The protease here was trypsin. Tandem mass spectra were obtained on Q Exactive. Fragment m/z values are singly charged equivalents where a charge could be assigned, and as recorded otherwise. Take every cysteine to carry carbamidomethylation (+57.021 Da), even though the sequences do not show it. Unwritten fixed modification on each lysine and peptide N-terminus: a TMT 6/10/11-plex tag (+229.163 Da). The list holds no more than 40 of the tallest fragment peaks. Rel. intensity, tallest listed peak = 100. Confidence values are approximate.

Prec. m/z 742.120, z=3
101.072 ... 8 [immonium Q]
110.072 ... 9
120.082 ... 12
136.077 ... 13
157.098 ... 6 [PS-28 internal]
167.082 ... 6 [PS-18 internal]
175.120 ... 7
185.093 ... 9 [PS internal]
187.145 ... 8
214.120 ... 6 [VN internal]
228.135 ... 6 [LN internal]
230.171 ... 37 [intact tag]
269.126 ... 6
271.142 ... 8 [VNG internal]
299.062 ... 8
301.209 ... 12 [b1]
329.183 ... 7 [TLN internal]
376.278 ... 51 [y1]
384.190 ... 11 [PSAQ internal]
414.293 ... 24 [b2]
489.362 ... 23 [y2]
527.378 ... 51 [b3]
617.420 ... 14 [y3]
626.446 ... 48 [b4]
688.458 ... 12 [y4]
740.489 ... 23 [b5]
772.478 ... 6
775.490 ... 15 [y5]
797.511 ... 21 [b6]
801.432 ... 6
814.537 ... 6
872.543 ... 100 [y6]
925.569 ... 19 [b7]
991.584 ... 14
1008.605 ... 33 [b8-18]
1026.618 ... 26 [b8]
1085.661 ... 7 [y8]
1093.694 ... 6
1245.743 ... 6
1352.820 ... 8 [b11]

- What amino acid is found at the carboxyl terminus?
  Lysine (K)

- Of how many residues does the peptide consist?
  17 amino acid residues.

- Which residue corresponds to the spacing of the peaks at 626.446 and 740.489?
  A residue mass of 114.043, that of asparagine (N), matches the observed gap of 114.043.

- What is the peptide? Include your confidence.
  AILVNGQTLNVPSAQIK
Estimated probability: 0.99
Could also be: none

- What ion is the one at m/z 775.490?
  The ion y5 gives the peak at m/z 775.490; it corresponds to the last 5 residues (SAQIK), charge 1+.